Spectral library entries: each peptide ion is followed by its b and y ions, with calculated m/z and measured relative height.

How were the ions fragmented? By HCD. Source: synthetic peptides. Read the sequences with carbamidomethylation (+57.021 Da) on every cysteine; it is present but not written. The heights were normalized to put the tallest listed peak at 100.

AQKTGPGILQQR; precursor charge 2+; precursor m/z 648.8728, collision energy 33
175.12	12	y(1)
200.10	39	b(2)
303.18	7	y(2)
328.20	10	b(3)
406.24	3	y(7)++
429.25	21	b(4)
431.24	10	y(3)
434.75	2	y(8)++
485.28	1	y(9)++
486.27	9	b(5)
544.32	20	y(4)
549.32	56	y(10)++
613.35	3	y(11)++
657.40	4	y(5)
714.43	7	y(6)
753.43	3	b(8)
811.48	48	y(7)
866.51	1	b(9)
868.50	90	y(8)
969.55	100	y(9)
994.57	2	b(10)
1097.64	30	y(10)
1122.63	1	b(11)

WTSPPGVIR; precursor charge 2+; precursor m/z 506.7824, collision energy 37
175.12	19	y(1)
271.18	21	y(5)++
288.13	6	b(2)
288.20	5	y(2)
319.70	39	y(6)++
375.17	1	b(3)
387.27	2	y(3)
444.29	18	y(4)
541.35	84	y(5)
638.40	74	y(6)
725.43	100	y(7)
826.48	44	y(8)

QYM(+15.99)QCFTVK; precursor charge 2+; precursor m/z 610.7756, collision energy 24
147.11	58	y(1)
246.18	35	y(2)
292.13	21	b(2)
347.23	59	y(3)
391.70	1	y(6)++
439.16	29	b(3)
465.21	57	y(7)++
494.30	38	y(4)
546.75	17	y(8)++
567.22	13	b(4)
654.33	81	y(5)
782.39	100	y(6)
874.32	2	b(6)
929.42	64	y(7)
975.37	2	b(7)
1074.44	4	b(8)
1092.49	11	y(8)

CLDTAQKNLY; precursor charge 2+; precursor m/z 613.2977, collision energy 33
182.08	100	y(1)
274.12	71	b(2)
295.17	20	y(2)
389.15	66	b(3)
466.22	20	b(8)++
490.20	11	b(4)
537.30	49	y(4)
561.23	14	b(5)
665.36	17	y(5)
689.29	33	b(6)
736.40	19	y(6)
817.39	18	b(7)
837.45	18	y(7)
931.43	51	b(8)
952.47	42	y(8)
1044.51	16	b(9)

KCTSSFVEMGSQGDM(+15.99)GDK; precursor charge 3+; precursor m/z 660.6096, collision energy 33
147.11	42	y(1)
319.16	7	y(3)
466.20	28	y(4)
564.24	21	b(5)
564.25	21	b(10)++
638.24	60	y(6)
711.31	100	b(6)
766.30	10	y(7)
810.38	63	b(7)
846.35	58	y(16)++
853.34	28	y(8)
910.36	83	y(9)
939.42	77	b(8)
1041.40	37	y(10)

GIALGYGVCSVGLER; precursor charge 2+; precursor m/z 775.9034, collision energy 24
171.11	15	b(2)
175.12	8	y(1)
242.15	100	b(3)
304.16	13	y(2)
355.23	33	b(4)
410.70	1	y(7)++
412.26	23	b(5)
417.25	6	y(3)
460.24	1	y(8)++
474.27	39	y(4)
488.75	1	y(9)++
570.28	11	y(10)++
573.34	9	y(5)
575.32	35	b(6)
598.79	16	y(11)++
632.34	9	b(7)
655.33	65	y(12)++
660.37	19	y(6)
690.85	48	y(13)++
731.41	18	b(8)
747.39	8	y(14)++
820.40	54	y(7)
891.44	5	b(9)
919.47	16	y(8)
976.49	77	y(9)
978.47	3	b(10)
1077.54	7	b(11)
1134.56	1	b(12)
1139.55	31	y(10)
1196.57	73	y(11)
1247.65	2	b(13)
1309.66	9	y(12)
1376.69	2	b(14)
1380.69	5	y(13)

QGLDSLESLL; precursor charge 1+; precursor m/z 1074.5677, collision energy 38
132.10	7	y(1)
186.09	86	b(2)
245.19	10	y(2)
299.17	100	b(3)
414.20	44	b(4)
501.23	33	b(5)
614.31	9	b(6)
743.36	5	b(7)
830.39	4	b(8)

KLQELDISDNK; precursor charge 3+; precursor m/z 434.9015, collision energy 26
147.11	50	y(1)
261.16	35	y(2)
288.65	4	y(5)++
370.24	10	b(3)
376.18	20	y(3)
463.21	100	y(4)
467.23	11	y(8)++
499.29	50	b(4)
521.77	6	b(9)++
576.30	41	y(5)
612.37	14	b(5)
691.33	34	y(6)
727.40	83	b(6)
804.41	3	y(7)

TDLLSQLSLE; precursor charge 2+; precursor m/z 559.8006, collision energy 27
148.06	100	y(1)
217.08	23	b(2)
261.14	64	y(2)
330.17	52	b(3)
443.25	25	b(4)
461.26	17	y(4)
658.34	28	b(6)
676.35	16	y(6)
771.42	30	b(7)
858.46	20	b(8)